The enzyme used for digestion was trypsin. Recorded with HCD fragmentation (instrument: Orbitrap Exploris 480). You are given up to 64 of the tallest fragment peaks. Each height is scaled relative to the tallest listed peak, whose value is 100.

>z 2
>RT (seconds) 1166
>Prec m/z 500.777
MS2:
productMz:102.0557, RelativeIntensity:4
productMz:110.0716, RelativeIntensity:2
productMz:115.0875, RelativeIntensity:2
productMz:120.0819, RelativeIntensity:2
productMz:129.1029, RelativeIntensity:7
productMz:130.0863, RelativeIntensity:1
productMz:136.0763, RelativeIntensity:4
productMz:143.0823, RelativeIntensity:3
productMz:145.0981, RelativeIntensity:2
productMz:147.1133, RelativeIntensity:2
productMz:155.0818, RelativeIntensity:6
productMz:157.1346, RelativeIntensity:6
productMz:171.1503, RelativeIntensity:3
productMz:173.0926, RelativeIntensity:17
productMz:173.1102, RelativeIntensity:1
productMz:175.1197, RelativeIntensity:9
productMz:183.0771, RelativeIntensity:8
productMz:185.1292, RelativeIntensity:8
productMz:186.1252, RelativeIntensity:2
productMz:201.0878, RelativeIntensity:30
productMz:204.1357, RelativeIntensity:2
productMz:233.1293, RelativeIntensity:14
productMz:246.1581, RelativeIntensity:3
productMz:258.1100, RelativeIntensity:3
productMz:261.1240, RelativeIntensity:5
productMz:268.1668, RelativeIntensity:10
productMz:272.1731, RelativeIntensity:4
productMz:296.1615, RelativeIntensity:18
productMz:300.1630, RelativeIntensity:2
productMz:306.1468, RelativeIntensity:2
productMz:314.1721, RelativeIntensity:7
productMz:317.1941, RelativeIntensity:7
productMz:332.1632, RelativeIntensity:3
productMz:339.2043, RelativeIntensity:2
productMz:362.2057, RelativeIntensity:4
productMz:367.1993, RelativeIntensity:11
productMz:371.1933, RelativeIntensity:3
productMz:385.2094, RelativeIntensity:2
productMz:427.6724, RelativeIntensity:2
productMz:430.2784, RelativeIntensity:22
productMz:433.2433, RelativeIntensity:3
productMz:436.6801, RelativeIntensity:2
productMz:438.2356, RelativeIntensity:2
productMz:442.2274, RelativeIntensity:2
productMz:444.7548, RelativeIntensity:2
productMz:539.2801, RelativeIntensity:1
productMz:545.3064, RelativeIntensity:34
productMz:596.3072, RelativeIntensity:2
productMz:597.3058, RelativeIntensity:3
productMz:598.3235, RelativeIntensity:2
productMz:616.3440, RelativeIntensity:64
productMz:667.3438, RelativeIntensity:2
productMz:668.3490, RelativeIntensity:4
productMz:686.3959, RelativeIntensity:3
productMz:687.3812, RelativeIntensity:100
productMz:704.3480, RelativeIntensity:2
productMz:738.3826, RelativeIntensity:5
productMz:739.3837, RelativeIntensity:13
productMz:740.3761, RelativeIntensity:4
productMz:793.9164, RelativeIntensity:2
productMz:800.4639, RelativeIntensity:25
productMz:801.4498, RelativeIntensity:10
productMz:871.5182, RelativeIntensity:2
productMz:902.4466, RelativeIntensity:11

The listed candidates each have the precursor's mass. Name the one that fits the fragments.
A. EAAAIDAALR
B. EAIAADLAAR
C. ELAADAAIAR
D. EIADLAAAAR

Select B (EAIAADLAAR). Looking at matched b and y ions, we get 5 for A, 11 for B, 7 for C and 5 for D.

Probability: 0.99
Annotation:
175.1197	y1
246.1581	y2
317.1941	y3
430.2784	y4
545.3064	y5
616.3440	y6
687.3812	y7
800.4639	y8
201.0878	b2
314.1721	b3
385.2094	b4
183.0771	b2-H2O
296.1615	b3-H2O
367.1993	b4-H2O
438.2356	b5-H2O
102.0557	a1
173.0926	a2
115.0875	internal AA-CO
143.0823	internal AA
157.1346	internal AI-CO
185.1292	internal AI
258.1100	internal AAD
371.1933	internal IAAD